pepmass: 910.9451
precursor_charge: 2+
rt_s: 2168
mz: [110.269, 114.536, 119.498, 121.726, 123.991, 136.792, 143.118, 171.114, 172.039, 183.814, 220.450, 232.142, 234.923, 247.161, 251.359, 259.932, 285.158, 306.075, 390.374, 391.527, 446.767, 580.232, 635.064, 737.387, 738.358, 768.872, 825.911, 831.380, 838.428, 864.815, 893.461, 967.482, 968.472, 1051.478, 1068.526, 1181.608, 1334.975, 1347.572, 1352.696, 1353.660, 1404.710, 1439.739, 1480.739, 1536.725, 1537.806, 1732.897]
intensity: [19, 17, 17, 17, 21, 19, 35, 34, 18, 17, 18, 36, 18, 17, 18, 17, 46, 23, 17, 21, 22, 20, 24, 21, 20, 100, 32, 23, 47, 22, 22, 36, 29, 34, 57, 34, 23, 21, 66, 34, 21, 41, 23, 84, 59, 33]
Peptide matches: {"VANPSGNLTETYVQDRG": 0.60}
Neutral mass: 1819.876 Da
Interpreted peaks: 143.118 [a2] | 171.114 [b2] | 232.142 [y2] | 285.158 [b3] | 768.872 [y14++] | 1051.478 [y9-NH3] | 1536.725 [y14]

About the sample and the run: The sample was prepared from Homo sapiens. The fragmentation method was HCD.